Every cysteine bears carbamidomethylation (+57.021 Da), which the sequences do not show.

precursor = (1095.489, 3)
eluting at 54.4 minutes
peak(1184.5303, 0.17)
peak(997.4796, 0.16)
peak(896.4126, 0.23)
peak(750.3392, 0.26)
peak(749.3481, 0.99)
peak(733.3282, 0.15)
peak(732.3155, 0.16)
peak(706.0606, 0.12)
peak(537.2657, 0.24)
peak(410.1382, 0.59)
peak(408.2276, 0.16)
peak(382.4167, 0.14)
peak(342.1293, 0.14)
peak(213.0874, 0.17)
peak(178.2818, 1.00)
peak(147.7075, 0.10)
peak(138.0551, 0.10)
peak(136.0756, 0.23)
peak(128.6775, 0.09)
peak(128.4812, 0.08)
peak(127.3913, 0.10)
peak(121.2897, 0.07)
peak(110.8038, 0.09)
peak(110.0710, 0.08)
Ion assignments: 136.08 Imm-Y; 213.09 internal PD; 342.13 internal PDE; 408.23 y3+; 410.14 b3+; 537.27 y4+; 732.32 y6-NH3+; 749.35 y6+; 896.41 y7+; 997.48 y8+
Top hit: DFM[Oxidation]IQGGDITTGDGTGGVSIYGETFPDENFK
Estimated probability: 60%

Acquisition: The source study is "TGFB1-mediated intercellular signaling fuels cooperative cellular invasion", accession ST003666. The sample derives from Homo sapiens. Conditioned media from leader and follower cultures; label-free LC-MS/MS proteomics on Orbitrap Fusion Lumos, searched against human UniProtKB/Swiss-Prot. Proteolysis: trypsin. The measurements used Thermo Orbitrap Fusion Lumos Tribrid as the mass spectrometer and HCD for fragmentation.